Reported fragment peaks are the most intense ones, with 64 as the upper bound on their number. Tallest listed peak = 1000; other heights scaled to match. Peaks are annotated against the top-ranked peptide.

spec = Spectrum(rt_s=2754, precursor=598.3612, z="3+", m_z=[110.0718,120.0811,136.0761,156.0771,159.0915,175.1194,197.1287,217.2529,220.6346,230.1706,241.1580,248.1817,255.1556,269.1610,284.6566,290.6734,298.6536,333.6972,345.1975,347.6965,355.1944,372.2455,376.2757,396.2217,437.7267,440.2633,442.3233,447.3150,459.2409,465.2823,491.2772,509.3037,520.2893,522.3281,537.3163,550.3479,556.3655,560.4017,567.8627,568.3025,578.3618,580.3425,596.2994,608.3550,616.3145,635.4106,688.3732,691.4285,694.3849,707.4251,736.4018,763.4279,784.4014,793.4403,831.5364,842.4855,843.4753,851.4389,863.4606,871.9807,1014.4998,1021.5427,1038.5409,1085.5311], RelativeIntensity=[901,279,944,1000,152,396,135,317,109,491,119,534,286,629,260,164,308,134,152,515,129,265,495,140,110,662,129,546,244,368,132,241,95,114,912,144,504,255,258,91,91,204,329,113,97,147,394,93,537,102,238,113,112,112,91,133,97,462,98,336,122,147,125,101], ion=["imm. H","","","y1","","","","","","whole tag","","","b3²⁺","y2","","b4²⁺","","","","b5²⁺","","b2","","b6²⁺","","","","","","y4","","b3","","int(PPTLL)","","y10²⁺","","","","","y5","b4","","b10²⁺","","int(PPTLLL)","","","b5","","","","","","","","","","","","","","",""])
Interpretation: (tmt)-AAHANPPTLLLPVIH
Estimated probability: 0.99
Elemental formula: C81[13C]4H138N21[15N]O20
Monoisotopic mass: 1792.0562 Da
Mass error: +3.1 ppm
Bond coverage: 9 of 14
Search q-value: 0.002
Specificity: one end was not made by the enzyme

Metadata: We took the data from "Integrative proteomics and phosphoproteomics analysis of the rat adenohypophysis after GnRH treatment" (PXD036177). Species: Rattus norvegicus. Conditions of this sample: material: adenohypophysis; multiplexed conditions: negative control and GnRH (gonadorelin) treated. Enzymatic digestion was performed using trypsin. MS instrument: Q Exactive HF | fragmentation: HCD.